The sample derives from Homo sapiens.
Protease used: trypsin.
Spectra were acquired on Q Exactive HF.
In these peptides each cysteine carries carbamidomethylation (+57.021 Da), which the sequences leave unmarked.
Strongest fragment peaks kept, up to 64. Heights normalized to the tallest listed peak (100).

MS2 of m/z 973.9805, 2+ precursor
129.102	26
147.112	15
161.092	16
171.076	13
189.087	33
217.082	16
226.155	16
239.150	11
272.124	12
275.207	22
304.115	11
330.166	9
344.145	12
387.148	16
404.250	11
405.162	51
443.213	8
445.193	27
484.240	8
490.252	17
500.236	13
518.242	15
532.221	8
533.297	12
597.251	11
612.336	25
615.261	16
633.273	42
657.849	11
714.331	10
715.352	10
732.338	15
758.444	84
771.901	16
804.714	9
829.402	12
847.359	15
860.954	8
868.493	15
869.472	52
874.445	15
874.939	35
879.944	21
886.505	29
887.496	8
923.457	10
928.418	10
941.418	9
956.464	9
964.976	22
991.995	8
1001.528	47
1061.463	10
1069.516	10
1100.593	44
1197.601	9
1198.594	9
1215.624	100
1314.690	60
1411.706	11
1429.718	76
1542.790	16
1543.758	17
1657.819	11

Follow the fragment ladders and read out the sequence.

Neutral mass 1945.946 Da (precursor m/z 973.9805, 2+).

y-ion series, C-terminus onward, starting at 19.018 (water plus a proton):
y1 147.112: +128.094 = K
y2 275.207: +128.095 = K
y3 404.250: +129.043 = E
y4 533.297: +129.047 = E
y6 758.444: +225.147 = possibly K + P
y7 886.505: +128.061 = Q
y8 1001.528: +115.023 = D
y9 1100.593: +99.065 = V
y10 1215.624: +115.031 = D
y11 1314.690: +99.066 = V
y12 1429.718: +115.028 = D
y13 1542.790: +113.072 = L/I
y14 1657.819: +115.029 = D
The whole peptide (MH+) lies 289.13 above the last y ion, matching a gap, left open

For the b series, read from the N-terminus and start from a proton (1.007):
b2 189.087: +188.080 = possibly G + M, or S + T
b4 405.162: +216.075 = possibly D + T, or E + S
b5 518.242: +113.080 = L/I
b6 633.273: +115.031 = D
b7 732.338: +99.065 = V
b8 847.359: +115.021 = D
b10 1061.463: +214.104 = possibly D + V

Joining the ladders at b 189.087 and y 1657.819: 101.06 = T

Reading, N- to C-terminus: [188.080]TDLDVDVDQ[225.147]EEKK (unresolved stretches are given as masses). Read L as L or I.

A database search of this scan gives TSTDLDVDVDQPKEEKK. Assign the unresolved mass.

Gap 188.080 -> TS (188.080)
Gap 225.147 -> PK (225.148)
The whole peptide comes to 1945.948 Da, against 1945.946 measured.

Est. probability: 0.99
Labelled peaks:
1215.62: y10
758.44: y6
1429.72: y12
1314.69: y11
869.47: y7-NH3
405.16: b4
1001.53: y8
1100.59: y9
633.27: b6
189.09: b2
886.51: y7
445.19: int. TDLD
129.10: y1-H2O
612.34: int. PKEEK
964.98: parent-H2O++
275.21: y2
879.94: y15++
490.25: a5
226.16: int. PK
771.90: y13++
1542.79: y13
161.09: a2
387.15: b4-H2O
217.08: int. TD
615.26: b6-H2O
147.11: y1
732.34: b7
518.24: b5
847.36: b8
868.49: y7-H2O
500.24: b5-H2O
171.08: b2-H2O
272.12: b3-H2O
533.30: y4
344.15: int. DLD
1657.82: y14
657.85: y11++
404.25: y3
304.12: int. STD
1411.71: y12-H2O
928.42: b9-H2O
1061.46: b10
714.33: b7-H2O
715.35: y12++
923.46: y16++
330.17: int. TDL
1198.59: y10-NH3
1197.60: y10-H2O
443.21: int. DLDV
484.24: int. PKEE